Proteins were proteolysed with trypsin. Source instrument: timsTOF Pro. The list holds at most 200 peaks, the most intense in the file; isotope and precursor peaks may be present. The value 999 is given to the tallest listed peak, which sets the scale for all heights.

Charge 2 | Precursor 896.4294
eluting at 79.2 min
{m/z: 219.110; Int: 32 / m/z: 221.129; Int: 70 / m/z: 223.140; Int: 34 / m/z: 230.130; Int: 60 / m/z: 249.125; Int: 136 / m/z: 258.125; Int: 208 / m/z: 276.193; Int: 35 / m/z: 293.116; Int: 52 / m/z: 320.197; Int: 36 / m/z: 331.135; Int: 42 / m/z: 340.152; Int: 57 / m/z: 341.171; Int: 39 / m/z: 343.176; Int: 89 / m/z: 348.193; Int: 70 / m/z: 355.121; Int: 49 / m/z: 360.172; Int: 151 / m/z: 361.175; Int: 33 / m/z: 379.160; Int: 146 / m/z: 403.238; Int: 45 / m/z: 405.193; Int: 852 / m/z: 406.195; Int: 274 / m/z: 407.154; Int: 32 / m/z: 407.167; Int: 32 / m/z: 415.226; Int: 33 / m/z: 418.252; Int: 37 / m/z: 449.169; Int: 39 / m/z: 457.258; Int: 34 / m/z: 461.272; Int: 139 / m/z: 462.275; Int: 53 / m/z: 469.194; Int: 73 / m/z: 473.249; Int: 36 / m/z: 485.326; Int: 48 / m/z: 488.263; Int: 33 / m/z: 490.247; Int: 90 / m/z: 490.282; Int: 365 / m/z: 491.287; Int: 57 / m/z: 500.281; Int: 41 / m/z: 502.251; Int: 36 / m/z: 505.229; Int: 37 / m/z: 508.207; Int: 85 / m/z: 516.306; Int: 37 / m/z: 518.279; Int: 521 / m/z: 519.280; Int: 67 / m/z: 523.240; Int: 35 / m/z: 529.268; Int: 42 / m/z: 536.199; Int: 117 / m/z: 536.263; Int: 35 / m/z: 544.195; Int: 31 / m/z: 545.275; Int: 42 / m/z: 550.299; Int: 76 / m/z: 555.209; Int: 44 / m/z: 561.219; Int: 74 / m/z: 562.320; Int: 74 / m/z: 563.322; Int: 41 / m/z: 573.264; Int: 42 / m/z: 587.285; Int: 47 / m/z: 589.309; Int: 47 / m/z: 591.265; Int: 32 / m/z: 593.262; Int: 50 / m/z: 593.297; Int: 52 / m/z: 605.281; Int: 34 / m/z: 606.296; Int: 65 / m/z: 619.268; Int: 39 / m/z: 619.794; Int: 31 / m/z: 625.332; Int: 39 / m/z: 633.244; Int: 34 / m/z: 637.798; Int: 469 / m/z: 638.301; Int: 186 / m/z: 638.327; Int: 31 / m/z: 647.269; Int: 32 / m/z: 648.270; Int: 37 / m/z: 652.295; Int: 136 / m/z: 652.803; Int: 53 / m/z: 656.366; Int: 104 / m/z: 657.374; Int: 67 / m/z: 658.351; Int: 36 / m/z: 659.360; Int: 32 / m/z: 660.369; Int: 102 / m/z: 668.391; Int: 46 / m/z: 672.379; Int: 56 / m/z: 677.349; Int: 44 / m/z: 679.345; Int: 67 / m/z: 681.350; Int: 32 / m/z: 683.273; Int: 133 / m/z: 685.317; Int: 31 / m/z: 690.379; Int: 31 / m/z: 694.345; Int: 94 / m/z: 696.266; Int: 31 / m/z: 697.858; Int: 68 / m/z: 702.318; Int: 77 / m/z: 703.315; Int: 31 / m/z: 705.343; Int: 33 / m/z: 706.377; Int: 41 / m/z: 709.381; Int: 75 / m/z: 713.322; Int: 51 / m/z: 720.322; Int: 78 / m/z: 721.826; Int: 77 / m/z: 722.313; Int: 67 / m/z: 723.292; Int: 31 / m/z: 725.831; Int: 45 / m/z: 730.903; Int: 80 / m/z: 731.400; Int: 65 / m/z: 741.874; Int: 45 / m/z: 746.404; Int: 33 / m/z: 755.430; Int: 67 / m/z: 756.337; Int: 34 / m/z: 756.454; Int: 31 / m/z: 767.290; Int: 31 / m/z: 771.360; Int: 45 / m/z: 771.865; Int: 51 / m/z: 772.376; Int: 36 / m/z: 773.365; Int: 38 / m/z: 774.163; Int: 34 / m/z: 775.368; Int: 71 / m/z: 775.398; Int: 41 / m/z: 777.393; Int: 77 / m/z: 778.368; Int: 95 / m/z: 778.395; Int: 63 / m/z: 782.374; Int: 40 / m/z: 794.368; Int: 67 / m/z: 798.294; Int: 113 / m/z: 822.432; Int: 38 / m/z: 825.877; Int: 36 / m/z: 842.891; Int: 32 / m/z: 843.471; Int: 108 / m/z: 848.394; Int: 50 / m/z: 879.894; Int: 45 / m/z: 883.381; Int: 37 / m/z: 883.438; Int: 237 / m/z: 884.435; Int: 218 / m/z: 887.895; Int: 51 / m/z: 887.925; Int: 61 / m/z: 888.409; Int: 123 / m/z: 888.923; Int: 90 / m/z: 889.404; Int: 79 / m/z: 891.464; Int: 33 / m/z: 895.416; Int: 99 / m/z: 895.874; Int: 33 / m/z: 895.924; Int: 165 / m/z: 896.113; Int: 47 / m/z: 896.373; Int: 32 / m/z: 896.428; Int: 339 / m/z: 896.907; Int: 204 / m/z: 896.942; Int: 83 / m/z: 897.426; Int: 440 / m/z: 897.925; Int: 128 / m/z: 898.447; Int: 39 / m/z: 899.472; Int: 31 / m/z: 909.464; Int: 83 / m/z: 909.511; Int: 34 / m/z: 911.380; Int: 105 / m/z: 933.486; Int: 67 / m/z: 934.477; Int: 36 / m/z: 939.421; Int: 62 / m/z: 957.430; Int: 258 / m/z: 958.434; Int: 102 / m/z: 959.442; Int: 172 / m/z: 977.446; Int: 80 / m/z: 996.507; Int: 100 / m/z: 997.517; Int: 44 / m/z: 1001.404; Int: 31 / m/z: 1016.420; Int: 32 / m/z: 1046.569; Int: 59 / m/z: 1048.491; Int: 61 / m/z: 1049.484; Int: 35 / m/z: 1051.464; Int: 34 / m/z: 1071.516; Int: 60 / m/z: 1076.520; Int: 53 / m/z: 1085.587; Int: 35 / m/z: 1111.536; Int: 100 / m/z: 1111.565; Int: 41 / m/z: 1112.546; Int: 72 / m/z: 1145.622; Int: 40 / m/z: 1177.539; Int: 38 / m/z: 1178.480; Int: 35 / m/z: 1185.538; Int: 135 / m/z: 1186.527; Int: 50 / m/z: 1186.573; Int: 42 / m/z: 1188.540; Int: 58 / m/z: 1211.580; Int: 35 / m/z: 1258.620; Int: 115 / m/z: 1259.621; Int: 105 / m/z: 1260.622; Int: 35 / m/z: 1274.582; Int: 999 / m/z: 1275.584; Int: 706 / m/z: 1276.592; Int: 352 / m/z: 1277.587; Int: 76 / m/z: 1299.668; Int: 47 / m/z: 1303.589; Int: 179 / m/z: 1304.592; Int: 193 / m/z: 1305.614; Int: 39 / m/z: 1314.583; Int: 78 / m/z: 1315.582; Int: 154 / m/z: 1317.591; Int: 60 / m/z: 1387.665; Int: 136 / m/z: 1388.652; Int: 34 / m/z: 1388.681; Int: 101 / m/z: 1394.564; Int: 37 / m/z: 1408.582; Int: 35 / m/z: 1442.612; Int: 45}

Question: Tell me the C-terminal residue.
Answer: It is arginine (R).

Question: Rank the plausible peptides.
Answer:
1) WAFIPEASDDSGLEVR	99%

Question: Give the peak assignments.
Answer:
mz,ion
403.238,y3
516.306,y4
660.369,y6
775.398,y7
977.446,y9
1048.491,y10
1177.539,y11
1274.582,y12
637.798,y12++
1387.665,y13
694.345,y13++
258.125,b2
405.193,b3
518.279,b4
959.442,y9-H2O
230.130,a2
490.282,a4
887.925,prec-NH3++
896.428,prec++
406.195,b3 iso1
491.287,a4 iso1
519.280,b4 iso1
638.301,y12++ iso1
1275.584,y12 iso1
1276.592,y12 iso2
1277.587,y12 iso3
Apparently also in the isolation window: DAGYEFDIC(pam)FTSVQK, 2+, precursor 897.41. Ions: b4 407.154, y4 461.272, b5 536.199, y5 562.320, b6 683.273, b7 798.294, y7 883.438, b8 911.380, y10 1258.620